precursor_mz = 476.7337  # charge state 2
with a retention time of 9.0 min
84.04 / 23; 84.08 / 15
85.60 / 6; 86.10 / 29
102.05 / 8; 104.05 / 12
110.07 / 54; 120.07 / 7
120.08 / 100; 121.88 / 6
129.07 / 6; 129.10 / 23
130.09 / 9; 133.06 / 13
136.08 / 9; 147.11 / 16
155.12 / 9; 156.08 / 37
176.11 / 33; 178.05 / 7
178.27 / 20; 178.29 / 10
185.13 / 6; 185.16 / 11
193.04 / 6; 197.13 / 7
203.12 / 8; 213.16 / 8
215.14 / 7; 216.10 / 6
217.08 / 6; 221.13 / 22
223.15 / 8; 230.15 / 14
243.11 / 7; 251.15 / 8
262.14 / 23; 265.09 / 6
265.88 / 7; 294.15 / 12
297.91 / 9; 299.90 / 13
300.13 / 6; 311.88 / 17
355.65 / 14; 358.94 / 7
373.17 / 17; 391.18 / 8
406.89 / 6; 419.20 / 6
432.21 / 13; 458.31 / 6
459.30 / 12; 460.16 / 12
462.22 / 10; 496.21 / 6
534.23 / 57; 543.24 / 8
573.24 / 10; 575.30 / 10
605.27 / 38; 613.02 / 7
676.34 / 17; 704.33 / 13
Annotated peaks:
y(1)+ +K	147.11
y(2)+ +D	262.14
y(3)+ +E	391.18
y(4)+ +A	462.22
y(5)+ +L	575.30
y(1)-H2O+	129.10
y(1)-NH3+	130.09
y(3)-H2O+	373.17
a(2)+	221.13
immonium E-H2O	84.04
immonium K-NH3	84.08
immonium L/I	86.10
immonium E	102.05
immonium F	120.08
Top candidate: FTELAEDK
Match confidence: 0.95
Mods: none
Chemical formula: C42H65N9O16
Calculated monoisotopic mass: 951.4549 Da
Intensity explained: 33%
Backbone bonds with an ion: 5 of 7
From protein: Heat shock protein HSP 90-alpha (HSP90AA1, P07900)
Protein positions: 424-431
Protein's organism: Homo sapiens
Neutral mass: 951.453 Da
Cleavage: one end was not made by the enzyme
Order not fixed by the main ion series: F1-E3

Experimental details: Organism(s): Homo sapiens. Recorded for this sample: material: conditioned medium; strain: follower subpopulation. Enzymatic digestion was performed using trypsin. Note that the data were acquired on Thermo Orbitrap Fusion Lumos Tribrid with HCD fragmentation.